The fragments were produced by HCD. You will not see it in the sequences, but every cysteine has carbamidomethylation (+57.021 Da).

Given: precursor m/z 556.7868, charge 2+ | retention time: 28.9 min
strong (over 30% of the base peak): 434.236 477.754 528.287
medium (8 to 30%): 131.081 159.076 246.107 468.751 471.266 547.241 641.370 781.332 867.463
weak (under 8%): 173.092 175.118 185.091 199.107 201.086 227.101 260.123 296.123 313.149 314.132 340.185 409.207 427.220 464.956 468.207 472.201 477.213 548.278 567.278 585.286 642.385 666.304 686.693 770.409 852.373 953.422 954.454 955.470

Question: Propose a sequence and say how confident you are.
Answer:
  SASPELGPAQR, almost certain

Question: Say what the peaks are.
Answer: 175.118 (y1), 471.266 (y4), 528.287 (y5), 641.370 (y6), 770.409 (y7), 867.463 (y8), 434.236 (y8^2), 477.754 (y9^2), 159.076 (b2), 246.107 (b3), 472.201 (b5), 585.286 (b6), 468.751 (y9-18^2), 567.278 (b6-18), 131.081 (a2), 548.278 (p-17^2), 185.091 (internal SP), 199.107 (internal PE-28), 227.101 (internal PE), 296.123 (internal SPE-18), 314.132 (internal SPE), 340.185 (internal PEL), 427.220 (internal SPEL)

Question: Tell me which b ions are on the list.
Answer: b2, b3, b5 and b6.

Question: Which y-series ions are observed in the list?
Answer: y1, y4, y5, y6, y7, y8 and y9.